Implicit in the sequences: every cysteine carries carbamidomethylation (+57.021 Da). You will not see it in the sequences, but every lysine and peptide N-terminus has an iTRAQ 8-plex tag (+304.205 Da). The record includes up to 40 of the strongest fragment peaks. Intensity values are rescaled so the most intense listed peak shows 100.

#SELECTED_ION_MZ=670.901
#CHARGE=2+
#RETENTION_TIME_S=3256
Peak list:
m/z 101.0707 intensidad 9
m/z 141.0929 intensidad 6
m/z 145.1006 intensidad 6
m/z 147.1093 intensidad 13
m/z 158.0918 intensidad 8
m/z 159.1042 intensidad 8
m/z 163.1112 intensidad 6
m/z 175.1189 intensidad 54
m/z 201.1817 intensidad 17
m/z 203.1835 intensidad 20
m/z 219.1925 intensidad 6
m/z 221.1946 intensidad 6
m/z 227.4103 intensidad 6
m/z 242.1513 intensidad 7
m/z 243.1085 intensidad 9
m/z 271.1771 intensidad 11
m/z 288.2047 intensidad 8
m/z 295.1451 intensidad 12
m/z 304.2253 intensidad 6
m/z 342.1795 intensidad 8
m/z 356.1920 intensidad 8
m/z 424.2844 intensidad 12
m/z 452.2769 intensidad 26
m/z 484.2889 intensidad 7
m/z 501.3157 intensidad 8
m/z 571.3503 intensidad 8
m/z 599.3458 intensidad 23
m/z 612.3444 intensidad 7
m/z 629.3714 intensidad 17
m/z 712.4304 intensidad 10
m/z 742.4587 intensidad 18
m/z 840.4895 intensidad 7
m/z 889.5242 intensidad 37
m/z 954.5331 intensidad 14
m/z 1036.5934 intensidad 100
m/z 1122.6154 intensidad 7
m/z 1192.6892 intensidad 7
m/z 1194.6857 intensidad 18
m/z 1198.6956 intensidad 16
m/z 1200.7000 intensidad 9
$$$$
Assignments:
  175.1189 y1
  288.2047 y2
  501.3157 y4
  629.3714 y5
  742.4587 y6
  889.5242 y7
  452.2769 b1
  599.3458 b2
  712.4304 b3
  840.4895 b4
  954.5331 b5
  158.0918 y1-NH3
  271.1771 y2-NH3
  484.2889 y4-NH3
  612.3444 y5-NH3
  424.2844 a1
  571.3503 a2
  242.1513 internal IQ
  243.1085 internal QN
  342.1795 internal QNV
  356.1920 internal IQN
  101.0707 Q immonium
Top hit: FFIQNVLR (0.99)

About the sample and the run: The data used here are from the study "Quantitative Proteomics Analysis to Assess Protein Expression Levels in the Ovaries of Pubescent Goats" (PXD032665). The biological material was derived from Capra hircus. Recorded for this sample: strain: Anhui white goat; material: ovary; itraq mix: prepubertal and pubertal ovaries. The digesting enzyme was trypsin. Data acquired on Q Exactive HF.